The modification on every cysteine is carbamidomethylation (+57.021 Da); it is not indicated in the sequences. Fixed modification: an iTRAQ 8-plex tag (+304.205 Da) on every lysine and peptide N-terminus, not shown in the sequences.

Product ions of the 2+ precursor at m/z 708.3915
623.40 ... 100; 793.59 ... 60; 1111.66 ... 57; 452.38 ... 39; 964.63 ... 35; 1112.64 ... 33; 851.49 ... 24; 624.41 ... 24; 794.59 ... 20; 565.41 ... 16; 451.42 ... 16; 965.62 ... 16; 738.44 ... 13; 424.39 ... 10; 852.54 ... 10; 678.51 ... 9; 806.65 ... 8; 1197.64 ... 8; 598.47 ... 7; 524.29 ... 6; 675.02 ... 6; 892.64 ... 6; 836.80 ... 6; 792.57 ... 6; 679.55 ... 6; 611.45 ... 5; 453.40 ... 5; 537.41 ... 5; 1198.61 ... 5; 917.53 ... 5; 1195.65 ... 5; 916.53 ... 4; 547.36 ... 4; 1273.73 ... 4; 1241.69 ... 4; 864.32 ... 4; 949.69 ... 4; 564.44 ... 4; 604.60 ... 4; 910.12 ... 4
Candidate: FIIDVGYER - 99%
PTMs: only the fixed ones; Elemental formula: C59[13C]7H102N15[15N]O18; Theoretical neutral mass: 1414.7763 Da; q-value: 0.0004; Precursor neutral mass: 1414.768 Da
Ion assignments: y(4) at 524.29; y(5) at 623.40; y(6) at 738.44; y(7) at 851.49; y(8) at 964.63; b(1) at 452.38; b(2) at 565.41; b(3) at 678.51; b(4) at 793.59; b(5) at 892.64; b(6) at 949.69; b(8) at 1241.69; b(2)-18 at 547.36; a(1) at 424.39; a(2) at 537.41; b(1) iso1 at 453.40; y(5) iso1 at 624.41; b(4) iso1 at 794.59; y(7) iso1 at 852.54; y(8) iso1 at 965.62

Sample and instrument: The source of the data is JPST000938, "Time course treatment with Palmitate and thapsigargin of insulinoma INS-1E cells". Sample species: Rattus rattus. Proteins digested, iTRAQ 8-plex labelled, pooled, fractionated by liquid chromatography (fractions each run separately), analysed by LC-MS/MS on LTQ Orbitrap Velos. The digesting enzyme was trypsin. Precursors were fragmented using CID; instrument: LTQ Orbitrap Velos. Expect fragment mass errors of up to 0.5 m/z.